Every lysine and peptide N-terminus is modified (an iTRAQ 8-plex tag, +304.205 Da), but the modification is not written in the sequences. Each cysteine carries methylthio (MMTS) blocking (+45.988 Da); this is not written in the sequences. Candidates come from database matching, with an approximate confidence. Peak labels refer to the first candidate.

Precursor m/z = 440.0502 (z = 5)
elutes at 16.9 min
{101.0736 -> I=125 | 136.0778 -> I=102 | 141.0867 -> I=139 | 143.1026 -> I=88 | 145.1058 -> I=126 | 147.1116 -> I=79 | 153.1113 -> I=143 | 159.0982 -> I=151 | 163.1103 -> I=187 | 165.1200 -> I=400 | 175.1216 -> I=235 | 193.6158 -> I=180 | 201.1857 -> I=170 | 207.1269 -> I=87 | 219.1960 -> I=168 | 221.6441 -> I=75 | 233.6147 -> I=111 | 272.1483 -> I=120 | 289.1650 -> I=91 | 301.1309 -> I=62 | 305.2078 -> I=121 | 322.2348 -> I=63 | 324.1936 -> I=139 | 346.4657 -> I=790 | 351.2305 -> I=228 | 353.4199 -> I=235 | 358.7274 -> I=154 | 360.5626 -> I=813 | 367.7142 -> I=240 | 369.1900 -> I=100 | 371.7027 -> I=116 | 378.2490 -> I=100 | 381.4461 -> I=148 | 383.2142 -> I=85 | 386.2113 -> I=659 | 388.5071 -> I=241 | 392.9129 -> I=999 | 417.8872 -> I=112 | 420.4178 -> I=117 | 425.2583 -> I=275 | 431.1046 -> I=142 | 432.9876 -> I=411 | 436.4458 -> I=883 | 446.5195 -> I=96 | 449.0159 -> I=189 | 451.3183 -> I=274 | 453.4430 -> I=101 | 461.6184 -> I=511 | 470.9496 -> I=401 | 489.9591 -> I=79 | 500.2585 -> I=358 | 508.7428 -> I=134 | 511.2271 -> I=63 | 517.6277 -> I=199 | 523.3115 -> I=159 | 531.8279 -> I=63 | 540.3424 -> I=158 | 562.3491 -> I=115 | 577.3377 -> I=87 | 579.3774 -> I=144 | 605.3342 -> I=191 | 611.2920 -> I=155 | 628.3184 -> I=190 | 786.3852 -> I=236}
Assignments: 175.1216 = y1; 289.1650 = y2; 324.1936 = b3++; 360.5626 = b4+++; 369.1900 = y3-NH3; 386.2113 = y3; 392.9129 = b5+++; 425.2583 = b6+++; 436.4458 = prec-H2O^5; 470.9496 = b7+++; 489.9591 = b8+++; 500.2585 = y4; 531.8279 = b4-NH3++; 540.3424 = b4++; 562.3491 = EK internal; 611.2920 = y5-NH3; 628.3184 = y5; 786.3852 = y7
Match: RGEKPPHGTQNPNR
Estimated confidence: 99%
Other candidates: none found
Chemical formula: C79[13C]14H154N32[15N]2O27
Explained intensity: 43%
Cleavages seen: 11 of 13
Neutral mass: 2195.215 Da
Residues the ladder does not order: R1-E3

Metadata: Organisms in this study: Lupinus albus and Lupinus mutabilis. The sample: material: embryonic axes; time: 96 h in vitro culture; medium: Heller medium. Peptides were produced with trypsin as the protease. Acquisition instrument: Q Exactive.